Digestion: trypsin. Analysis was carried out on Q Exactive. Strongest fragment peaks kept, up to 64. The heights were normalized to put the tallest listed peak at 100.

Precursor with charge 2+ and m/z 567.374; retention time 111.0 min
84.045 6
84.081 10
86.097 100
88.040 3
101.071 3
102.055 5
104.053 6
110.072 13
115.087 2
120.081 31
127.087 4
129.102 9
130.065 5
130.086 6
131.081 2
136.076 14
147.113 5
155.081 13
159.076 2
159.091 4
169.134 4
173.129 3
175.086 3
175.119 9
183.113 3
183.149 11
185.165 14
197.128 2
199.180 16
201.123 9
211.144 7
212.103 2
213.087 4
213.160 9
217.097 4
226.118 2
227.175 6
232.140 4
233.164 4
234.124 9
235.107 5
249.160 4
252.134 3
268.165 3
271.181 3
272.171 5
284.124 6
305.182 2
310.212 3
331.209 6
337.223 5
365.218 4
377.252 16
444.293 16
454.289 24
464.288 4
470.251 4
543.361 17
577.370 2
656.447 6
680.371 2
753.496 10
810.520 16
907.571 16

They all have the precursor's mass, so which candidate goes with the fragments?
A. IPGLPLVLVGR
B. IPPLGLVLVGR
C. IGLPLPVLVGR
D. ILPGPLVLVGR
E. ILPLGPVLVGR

D, sequence ILPGPLVLVGR.

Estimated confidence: 0.99
Peak labels: imm(L/I) (86.097), int PG-CO (127.087), int PG (155.081), y1 (175.119), int LP-CO (183.149), int LV-CO (185.165), a2 (199.180), int LP (211.144), int LV (213.160), b2 (227.175), y2 (232.140), int PGP (252.134), int LPG (268.165), int PLV (310.212), y3 (331.209), int LPGP (365.218), y7²⁺ (377.252), y4 (444.293), y9²⁺ (454.289), int PGPLV (464.288), y5 (543.361), int PGPLVL (577.370), y6 (656.447), y7 (753.496), y8 (810.520), y9 (907.571)